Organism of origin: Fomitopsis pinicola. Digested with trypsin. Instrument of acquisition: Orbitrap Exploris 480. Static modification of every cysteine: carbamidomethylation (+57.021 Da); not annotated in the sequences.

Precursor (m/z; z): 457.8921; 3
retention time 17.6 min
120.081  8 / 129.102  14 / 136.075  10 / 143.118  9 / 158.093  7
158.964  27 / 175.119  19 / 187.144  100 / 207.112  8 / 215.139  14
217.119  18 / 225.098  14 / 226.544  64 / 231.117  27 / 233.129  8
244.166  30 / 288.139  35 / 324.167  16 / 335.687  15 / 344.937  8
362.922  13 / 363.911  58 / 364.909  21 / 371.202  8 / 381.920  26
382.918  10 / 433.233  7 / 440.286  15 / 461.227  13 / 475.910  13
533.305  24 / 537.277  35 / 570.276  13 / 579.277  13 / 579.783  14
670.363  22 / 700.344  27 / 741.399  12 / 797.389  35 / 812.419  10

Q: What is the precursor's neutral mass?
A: 1370.654 Da, i.e. (m/z − 1.00728) × 3.

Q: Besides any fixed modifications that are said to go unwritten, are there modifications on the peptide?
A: No, none to report.

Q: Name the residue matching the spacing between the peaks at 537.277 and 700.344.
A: A gap of 163.067 fits tyrosine (Y), residue mass 163.063.

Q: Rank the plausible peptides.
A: HSVHNPYSQFR
Confidence: 99%
Runners-up: nothing close

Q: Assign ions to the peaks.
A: F immonium = 120.081, Y immonium = 136.075, y1-NH3 = 158.093, y1 = 175.119, b2 = 225.098, b4^2+ = 231.117, b5^2+ = 288.139, b3 = 324.167, a4 = 433.233, b4 = 461.227, y4 = 537.277, y5 = 700.344, y6 = 797.389